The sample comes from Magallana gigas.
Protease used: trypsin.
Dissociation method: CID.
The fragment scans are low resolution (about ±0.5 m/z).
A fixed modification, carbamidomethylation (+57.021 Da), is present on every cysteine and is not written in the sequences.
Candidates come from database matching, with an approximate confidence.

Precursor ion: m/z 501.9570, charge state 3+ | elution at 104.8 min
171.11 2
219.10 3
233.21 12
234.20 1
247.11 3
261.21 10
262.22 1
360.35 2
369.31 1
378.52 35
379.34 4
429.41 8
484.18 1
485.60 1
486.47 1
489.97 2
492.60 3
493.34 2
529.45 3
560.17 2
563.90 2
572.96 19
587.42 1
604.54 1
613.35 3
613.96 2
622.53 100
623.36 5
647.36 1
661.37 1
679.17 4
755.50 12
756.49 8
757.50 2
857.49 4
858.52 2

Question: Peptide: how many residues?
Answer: Length: 13 residues.

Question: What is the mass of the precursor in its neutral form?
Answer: 1502.849 Da = 3 × (m/z − 1.00728).

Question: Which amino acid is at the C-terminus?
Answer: K (lysine).

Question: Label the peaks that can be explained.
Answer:
233.21: a2
261.21: b2
429.41: y7^2+
529.45: y9^2+
572.96: y10^2+
613.35: y11-H2O^2+
622.53: y11^2+
857.49: y7
858.52: y7 M+1

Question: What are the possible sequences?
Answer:
  FLVSSLPSLYHIK, probability 99%

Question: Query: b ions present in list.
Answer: b2.